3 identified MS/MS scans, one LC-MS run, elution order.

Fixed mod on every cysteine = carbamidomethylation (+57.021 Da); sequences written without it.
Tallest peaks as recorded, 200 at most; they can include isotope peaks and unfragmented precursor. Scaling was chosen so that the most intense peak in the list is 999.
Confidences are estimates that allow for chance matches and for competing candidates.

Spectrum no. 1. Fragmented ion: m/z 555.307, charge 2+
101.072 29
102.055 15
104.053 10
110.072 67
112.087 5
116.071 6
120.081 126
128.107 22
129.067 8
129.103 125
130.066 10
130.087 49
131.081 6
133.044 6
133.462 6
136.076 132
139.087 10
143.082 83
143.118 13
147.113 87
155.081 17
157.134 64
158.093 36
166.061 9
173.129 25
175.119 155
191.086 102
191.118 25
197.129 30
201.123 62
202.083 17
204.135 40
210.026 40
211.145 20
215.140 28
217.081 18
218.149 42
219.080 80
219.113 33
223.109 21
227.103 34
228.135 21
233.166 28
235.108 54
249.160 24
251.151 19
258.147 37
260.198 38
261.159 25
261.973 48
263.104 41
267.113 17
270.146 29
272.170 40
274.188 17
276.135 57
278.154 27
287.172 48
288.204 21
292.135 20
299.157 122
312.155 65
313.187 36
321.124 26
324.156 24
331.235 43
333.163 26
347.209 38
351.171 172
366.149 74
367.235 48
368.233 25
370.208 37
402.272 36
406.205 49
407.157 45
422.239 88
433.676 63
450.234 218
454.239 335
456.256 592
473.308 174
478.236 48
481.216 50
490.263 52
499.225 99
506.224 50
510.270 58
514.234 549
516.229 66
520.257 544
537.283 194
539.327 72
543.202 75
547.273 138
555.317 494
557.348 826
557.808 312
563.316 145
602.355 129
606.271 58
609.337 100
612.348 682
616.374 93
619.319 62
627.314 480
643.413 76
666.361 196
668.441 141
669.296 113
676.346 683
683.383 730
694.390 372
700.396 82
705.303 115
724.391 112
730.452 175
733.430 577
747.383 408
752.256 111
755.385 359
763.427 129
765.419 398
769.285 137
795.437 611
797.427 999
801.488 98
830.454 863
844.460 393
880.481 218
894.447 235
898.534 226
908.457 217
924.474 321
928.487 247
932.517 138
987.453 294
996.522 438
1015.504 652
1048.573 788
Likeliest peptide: LAQGLLYM[+15.9949]GK (prob. 0.99)
Modified residues: oxidation on M8 | Calculated monoisotopic mass: 1108.5951 Da | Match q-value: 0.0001
Identified fragments: 797.427 [y(7)], 733.430 [y(7)-CH4SO], 514.234 [y(4)], 627.314 [y(5)], 996.522 [y(9)], 450.234 [y(4)-CH4SO], 908.457 [y(8)-NH3], 351.171 [y(3)], 563.316 [y(5)-CH4SO], 932.517 [y(9)-CH4SO], 136.076 [Y immonium], 129.103 [y(1)-H2O], 147.113 [y(1)], 157.134 [a(2)], 130.087 [y(1)-NH3], 287.172 [y(3)-CH4SO], 204.135 [y(2)], 370.208 [b(4)], 313.187 [b(3)], 101.072 [Q immonium], 104.053 [M immonium]

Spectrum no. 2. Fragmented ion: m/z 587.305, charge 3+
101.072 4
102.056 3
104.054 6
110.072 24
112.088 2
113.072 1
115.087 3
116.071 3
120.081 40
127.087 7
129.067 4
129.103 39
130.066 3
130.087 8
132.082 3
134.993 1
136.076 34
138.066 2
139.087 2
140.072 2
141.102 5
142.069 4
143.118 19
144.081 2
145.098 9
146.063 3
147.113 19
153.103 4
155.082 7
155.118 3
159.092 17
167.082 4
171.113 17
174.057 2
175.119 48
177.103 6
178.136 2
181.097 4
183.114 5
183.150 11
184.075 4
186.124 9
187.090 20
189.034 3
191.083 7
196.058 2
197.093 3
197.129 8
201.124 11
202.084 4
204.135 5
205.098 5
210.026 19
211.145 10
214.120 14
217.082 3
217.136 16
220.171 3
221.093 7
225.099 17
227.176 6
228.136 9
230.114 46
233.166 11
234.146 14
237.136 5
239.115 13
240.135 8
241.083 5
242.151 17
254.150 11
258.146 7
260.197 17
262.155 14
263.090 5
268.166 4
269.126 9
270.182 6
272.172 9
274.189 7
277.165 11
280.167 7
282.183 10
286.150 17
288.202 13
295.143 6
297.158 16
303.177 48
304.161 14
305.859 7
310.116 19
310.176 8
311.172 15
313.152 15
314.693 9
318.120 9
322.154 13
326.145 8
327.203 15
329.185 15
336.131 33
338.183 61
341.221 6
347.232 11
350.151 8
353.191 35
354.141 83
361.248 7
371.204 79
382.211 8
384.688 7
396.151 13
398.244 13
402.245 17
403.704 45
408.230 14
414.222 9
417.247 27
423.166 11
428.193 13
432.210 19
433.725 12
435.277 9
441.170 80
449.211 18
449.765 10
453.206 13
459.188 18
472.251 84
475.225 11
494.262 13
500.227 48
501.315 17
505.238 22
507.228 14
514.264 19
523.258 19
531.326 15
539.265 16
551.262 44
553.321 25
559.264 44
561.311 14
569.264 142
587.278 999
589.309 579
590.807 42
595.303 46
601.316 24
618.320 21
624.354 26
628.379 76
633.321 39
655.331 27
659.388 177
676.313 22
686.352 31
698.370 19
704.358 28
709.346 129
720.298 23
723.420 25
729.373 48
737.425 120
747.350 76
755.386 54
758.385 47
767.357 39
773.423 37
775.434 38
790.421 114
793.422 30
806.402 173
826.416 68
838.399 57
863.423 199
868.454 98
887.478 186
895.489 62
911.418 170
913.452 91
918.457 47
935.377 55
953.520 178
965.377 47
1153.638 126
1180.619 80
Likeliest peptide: VNLSTATADPMGTVVQR (prob. 0.90)
Modified residues: none | Calculated monoisotopic mass: 1758.8934 Da | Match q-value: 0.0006
Identified fragments: 887.478 [y(8)], 659.388 [y(6)], 790.421 [y(7)], 303.177 [y(2)], 175.119 [y(1)], 501.315 [y(4)], 286.150 [y(2)-NH3], 402.245 [y(3)], 327.203 [b(3)], 214.120 [b(2)], 186.124 [a(2)], 310.176 [b(3)-NH3], 104.054 [M immonium], 101.072 [Q immonium], 197.093 [b(2)-NH3], 112.088 [R-NH3 immonium]

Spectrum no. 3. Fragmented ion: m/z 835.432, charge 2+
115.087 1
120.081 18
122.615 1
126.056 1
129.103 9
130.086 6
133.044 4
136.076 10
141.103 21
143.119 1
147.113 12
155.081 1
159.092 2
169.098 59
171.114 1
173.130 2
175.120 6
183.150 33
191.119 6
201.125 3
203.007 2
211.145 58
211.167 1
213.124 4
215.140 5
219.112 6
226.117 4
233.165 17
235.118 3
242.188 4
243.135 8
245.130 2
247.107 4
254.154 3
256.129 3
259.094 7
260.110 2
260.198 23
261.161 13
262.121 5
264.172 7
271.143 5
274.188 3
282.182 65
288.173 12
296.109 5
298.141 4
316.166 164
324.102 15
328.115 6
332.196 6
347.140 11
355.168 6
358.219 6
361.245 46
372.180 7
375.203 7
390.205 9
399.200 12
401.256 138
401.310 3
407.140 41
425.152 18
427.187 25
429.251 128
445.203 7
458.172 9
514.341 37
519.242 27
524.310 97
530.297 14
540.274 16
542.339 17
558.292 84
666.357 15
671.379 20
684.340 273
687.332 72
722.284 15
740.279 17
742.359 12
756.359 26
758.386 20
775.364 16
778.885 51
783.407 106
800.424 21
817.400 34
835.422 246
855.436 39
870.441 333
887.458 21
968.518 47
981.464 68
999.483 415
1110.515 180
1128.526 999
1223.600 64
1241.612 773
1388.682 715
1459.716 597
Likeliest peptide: LPAFLEESVCYTLK (prob. 0.99)
Modified residues: only the fixed ones | Calculated monoisotopic mass: 1668.8433 Da | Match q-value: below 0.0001
Identified fragments: 1128.526 [y(9)], 1241.612 [y(10)], 1388.682 [y(11)], 1459.716 [y(12)], 999.483 [y(8)], 870.441 [y(7)], 684.340 [y(5)], 1110.515 [y(9)-H2O], 316.166 [int(PAF)], 401.256 [a(4)], 429.251 [b(4)], 783.407 [y(6)], 524.310 [y(4)], 558.292 [int(PAFLE)], 687.332 [int(PAFLEE)], 282.182 [b(3)], 1223.600 [y(10)-H2O], 169.098 [int(PA)], 211.145 [b(2)], 778.885 [y(13)++], 968.518 [b(9)-H2O], 361.245 [y(3)], 407.140 [int(CYT-H2O)], 514.341 [a(5)], 183.150 [a(2)], 260.198 [y(2)], 887.458 [b(8)], 141.103 [int(PA-CO)], 800.424 [b(7)], 671.379 [b(6)], 425.152 [int(CYT)], 120.081 [F immonium], 233.165 [int(FL-CO)], 542.339 [b(5)], 324.102 [int(CY)], 261.161 [int(FL)], 147.113 [y(1)], 347.140 [int(SVC)], 136.076 [Y immonium], 129.103 [y(1)-H2O], 390.205 [int(FLE)], 243.135 [int(LE)], 259.094 [int(EE)], 372.180 [int(LEE)], 264.172 [b(3)-H2O], 130.086 [y(1)-NH3], 332.196 [int(AFL)], 219.112 [int(AF)], 191.119 [int(AF-CO)], 296.109 [int(CY-CO)], 215.140 [int(TL)], 242.188 [y(2)-H2O], 133.044 [C(cam) immonium]

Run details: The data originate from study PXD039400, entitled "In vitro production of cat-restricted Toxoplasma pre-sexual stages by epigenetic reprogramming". Species listed for the study: Homo sapiens and Toxoplasma gondii RH. The study tests whether the transcription factors AP2XII-1 and AP2XI-2 repress merozoite genes in Toxoplasma tachyzoites. Human fibroblasts were infected with an RH strain in which both factors carry auxin-inducible degrons. The cells were treated with indole-3-acetic acid for 24, 32 or 48 h or mock-treated, and whole-proteome changes were measured in three biological replicates per condition. The sample: strain: RH AP2XII-1 mAID / AP2XI-2 mAID; material: infected human foreskin fibroblast cells; genotype: AP2XII-1 and AP2XI-2 conditional double knockdown (auxin-inducible degron); treatment: indole-3-acetic acid (AP2 depletion); time: 48 h; medium: DMEM with 10% fetal bovine serum. The proteins underwent trypsin digestion. Acquisition was done on Q Exactive HF.